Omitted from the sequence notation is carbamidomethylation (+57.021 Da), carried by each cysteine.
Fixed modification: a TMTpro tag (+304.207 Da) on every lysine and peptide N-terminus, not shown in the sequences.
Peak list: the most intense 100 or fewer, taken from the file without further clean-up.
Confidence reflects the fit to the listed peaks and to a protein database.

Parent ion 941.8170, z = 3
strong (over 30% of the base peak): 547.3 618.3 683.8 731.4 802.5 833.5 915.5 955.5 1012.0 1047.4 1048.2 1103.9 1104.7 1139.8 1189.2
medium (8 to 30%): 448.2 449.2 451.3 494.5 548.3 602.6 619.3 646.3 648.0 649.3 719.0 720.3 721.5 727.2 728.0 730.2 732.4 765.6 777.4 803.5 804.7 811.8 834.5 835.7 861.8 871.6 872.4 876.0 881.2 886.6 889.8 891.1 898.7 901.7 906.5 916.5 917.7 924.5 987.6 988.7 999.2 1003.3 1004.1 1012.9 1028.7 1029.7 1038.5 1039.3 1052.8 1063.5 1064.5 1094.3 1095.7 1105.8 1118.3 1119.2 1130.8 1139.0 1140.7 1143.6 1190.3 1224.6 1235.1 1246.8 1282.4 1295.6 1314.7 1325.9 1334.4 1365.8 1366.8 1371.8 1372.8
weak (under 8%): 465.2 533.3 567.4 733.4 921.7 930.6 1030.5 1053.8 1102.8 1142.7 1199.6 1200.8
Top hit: CLAALTECAASGDGNILALAVDASR, 0.99
Chemical formula: C111[13C]7H200N32[15N]2O41S2 | Theoretical neutral mass: 2822.4227 Da | Mass error: +2.3 ppm | Intensity explained: 38% | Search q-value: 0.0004 | Source protein: Methylmalonyl-CoA mutase, mitochondrial (MMUT, P22033) | Measured neutral mass: 2822.429 Da
Assigned peaks: 448.2 [y4]; 547.3 [y5]; 618.3 [y6]; 731.4 [y7]; 802.5 [y8]; 915.5 [y9]; 1028.7 [y10]; 1142.7 [y11]; 1199.6 [y12]; 1314.7 [y13]; 1371.8 [y14]; 765.6 [y16++]; 881.2 [y18++]; 465.2 [b1]; 720.3 [b4]; 833.5 [b5]; 1063.5 [b7]; 898.7 [b15++]; 1012.0 [b17++]; 1047.4 [b18++]; 1103.9 [b19++]; 449.2 [y4 isotope]; 548.3 [y5 isotope]; 619.3 [y6 isotope]; 721.5 [b4 isotope]; 732.4 [y7 isotope]; 803.5 [y8 isotope]; 834.5 [b5 isotope]; 1029.7 [y10 isotope]; 1064.5 [b7 isotope]

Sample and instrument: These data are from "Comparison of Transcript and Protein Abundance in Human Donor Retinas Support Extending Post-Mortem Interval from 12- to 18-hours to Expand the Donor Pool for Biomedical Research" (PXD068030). Sampled organism(s): Homo sapiens. Sample details: material: retina (macular punch inferior to fovea); mixed in multiplex: post-mortem interval 12 h and 18 h, 7 donors; fraction: high pH fraction 29% acetonitrile. The peptides come from proteins digested with trypsin. Recorded with CID fragmentation (instrument: Orbitrap Eclipse). Fragment m/z values are accurate only to about 0.5.